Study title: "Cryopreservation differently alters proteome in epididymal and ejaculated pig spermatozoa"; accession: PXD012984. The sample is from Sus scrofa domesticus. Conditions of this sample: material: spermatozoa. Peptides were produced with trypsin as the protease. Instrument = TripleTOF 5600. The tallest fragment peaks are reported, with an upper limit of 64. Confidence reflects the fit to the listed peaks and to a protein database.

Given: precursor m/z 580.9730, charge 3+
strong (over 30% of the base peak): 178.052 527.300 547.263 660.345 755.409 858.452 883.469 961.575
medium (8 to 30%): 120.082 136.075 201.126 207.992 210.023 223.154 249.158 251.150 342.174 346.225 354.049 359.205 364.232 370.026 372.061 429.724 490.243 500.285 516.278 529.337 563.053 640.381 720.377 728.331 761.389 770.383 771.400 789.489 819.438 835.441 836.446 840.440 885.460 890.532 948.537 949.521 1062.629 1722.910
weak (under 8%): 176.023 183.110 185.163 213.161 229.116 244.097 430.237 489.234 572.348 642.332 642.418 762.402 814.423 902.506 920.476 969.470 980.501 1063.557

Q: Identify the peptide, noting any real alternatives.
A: HIIYIDQPTLGMPSR (confidence 99%)

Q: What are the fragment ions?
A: {"547.263": "y5", "858.452": "y8", "660.345": "y6", "755.409": "b6", "883.469": "b7", "527.300": "b4", "761.389": "y7", "251.150": "b2", "640.381": "b5", "359.205": "y3", "840.440": "y8-H2O", "342.174": "y3-NH3", "223.154": "a2", "364.232": "b3", "490.243": "y4", "346.225": "b3-H2O", "136.075": "imm Y", "429.724": "y8²⁺", "1063.557": "b9-H2O", "969.470": "y9-NH3", "229.116": "ID internal", "642.332": "y6-H2O", "980.501": "b8"}